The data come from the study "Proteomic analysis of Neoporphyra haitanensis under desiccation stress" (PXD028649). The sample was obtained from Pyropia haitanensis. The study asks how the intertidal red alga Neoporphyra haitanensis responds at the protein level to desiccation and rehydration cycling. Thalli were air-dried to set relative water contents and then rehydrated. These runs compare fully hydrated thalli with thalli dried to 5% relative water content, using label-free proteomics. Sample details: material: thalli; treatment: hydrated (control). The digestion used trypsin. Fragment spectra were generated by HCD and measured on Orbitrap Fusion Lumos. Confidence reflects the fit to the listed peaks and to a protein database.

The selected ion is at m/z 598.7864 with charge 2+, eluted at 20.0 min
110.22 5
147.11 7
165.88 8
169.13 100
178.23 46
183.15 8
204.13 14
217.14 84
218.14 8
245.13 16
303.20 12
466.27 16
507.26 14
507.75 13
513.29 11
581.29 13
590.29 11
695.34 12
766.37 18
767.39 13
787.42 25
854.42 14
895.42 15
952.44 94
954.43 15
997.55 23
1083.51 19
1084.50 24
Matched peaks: y1 at 147.11; y2 at 204.13; y3 at 303.20; y4 at 466.27; y5 at 581.29; y6 at 695.34; y7 at 766.37; y8 at 895.42; y9 at 952.44; b2 at 245.13; a2 at 217.14
Ranking:
1) LMGEANDYVGK, probability 99%
Modified residues: none; Chemical formula: C51H81N13O18S; Calculated monoisotopic mass: 1195.5543 Da; Cleavages seen: 9 of 10; Neutral mass: 1195.558 Da; Order taken from the database: L1-M2